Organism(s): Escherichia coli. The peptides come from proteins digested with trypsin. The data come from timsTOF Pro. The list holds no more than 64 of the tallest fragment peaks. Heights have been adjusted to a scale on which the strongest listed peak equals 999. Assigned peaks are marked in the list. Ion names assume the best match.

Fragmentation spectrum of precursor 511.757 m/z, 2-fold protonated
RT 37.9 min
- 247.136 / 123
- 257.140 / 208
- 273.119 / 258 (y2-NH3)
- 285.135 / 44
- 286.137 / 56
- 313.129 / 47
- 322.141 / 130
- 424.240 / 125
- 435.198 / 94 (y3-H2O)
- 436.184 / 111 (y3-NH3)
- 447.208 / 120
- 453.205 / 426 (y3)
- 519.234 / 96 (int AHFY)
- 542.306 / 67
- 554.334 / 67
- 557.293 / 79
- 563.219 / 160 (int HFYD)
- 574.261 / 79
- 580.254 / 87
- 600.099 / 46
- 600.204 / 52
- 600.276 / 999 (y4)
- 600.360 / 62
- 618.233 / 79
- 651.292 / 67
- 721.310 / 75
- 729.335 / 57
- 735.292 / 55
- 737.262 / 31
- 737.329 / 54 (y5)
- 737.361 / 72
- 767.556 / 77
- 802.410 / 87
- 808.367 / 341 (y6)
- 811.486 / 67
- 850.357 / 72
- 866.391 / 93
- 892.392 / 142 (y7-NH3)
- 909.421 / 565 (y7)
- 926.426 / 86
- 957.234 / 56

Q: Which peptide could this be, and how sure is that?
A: LTAHFYDR
Estimated confidence: 99%

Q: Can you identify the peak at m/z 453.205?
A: m/z 453.205 is y3: the last 3 residues (YDR), charge 1+.

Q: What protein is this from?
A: Flavohemoprotein (hmp, Q7ABK6), residues 24 to 31.

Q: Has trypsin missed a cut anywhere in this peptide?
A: There are none.

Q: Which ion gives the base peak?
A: mz=600.276; ion=y4; description=the last 4 residues (FYDR), charge 1+